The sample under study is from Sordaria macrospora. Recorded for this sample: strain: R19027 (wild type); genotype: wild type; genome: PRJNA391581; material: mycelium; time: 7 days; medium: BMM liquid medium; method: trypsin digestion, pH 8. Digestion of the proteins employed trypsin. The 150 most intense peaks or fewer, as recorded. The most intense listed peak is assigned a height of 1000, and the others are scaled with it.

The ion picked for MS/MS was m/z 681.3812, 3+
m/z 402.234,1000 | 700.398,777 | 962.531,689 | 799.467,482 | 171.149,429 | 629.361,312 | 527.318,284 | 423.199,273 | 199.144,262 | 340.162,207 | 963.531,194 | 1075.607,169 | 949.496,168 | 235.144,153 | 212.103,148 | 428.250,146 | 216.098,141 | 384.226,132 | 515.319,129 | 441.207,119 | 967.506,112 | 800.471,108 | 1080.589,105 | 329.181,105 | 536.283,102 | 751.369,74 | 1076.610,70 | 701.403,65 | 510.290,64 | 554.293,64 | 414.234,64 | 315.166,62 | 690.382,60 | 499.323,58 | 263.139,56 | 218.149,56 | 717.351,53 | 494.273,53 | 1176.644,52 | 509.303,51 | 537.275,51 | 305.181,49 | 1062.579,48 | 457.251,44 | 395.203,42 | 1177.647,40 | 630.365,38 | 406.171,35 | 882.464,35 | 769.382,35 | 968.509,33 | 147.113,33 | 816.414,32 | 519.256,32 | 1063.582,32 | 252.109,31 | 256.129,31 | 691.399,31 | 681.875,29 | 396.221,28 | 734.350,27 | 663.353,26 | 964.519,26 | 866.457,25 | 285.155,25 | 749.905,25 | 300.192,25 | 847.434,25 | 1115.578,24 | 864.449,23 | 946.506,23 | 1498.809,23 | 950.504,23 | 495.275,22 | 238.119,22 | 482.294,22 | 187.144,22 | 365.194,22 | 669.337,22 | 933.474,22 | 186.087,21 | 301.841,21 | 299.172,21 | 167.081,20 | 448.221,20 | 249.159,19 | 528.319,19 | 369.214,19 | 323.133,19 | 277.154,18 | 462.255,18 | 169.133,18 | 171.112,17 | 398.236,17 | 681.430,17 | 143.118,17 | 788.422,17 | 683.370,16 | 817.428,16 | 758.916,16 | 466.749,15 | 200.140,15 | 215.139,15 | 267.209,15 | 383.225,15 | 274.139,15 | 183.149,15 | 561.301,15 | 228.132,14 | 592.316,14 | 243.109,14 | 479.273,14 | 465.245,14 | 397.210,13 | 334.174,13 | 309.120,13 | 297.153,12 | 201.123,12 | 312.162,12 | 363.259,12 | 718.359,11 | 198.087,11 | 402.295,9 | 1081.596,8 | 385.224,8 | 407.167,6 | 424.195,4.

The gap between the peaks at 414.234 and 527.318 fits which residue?
Between the peaks lies a gap of 113.084, matching leucine or isoleucine (L/I), for which the residue mass is 113.084.

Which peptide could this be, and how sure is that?
VVTNLPNQTLYVANLPSAK
Estimated probability: 99%

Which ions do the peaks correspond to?
147.113 y1
218.149 y2
305.181 y3
402.234 y4
515.319 y5
629.361 y6
700.398 y7
799.467 y8
962.531 y9
1075.607 y10
199.144 b2
300.192 b3
414.234 b4
527.318 b5
200.140 y2-H2O
201.123 y2-NH3
384.226 y4-H2O
249.159 y5-H2O 2+
683.370 y7-NH3
396.221 b4-H2O
397.210 b4-NH3
509.303 b5-H2O
510.290 b5-NH3
171.149 a2
499.323 a5
143.118 int VA-CO
171.112 int VA
186.087 int AN
187.144 int TL-CO
198.087 int TN-H2O
212.103 int PN
215.139 int TL
216.098 int TN
228.132 int NL
235.144 int YV-CO
238.119 int PSA-H2O
243.109 int NQ
256.129 int PSA
263.139 int YV
277.154 int LY
285.155 int VAN
297.153 int VTN-H2O
299.172 int ANL
315.166 int VTN
329.181 int TNL
334.174 int YVA
340.162 int PNQ
369.214 int LPSA
398.236 int VANL
428.250 int VTNL
441.207 int PNQT
448.221 int YVAN
554.293 int PNQTL
717.351 int PNQTLY
528.319 b5 isotope
630.365 y6 isotope
701.403 y7 isotope
718.359 int PNQTLY isotope
800.471 y8 isotope
963.531 y9 isotope
1076.610 y10 isotope

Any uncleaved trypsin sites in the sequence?
Zero missed sites.

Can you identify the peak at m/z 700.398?
Peak at m/z 700.398, assigned y7: the last 7 residues (ANLPSAK), charge 1+.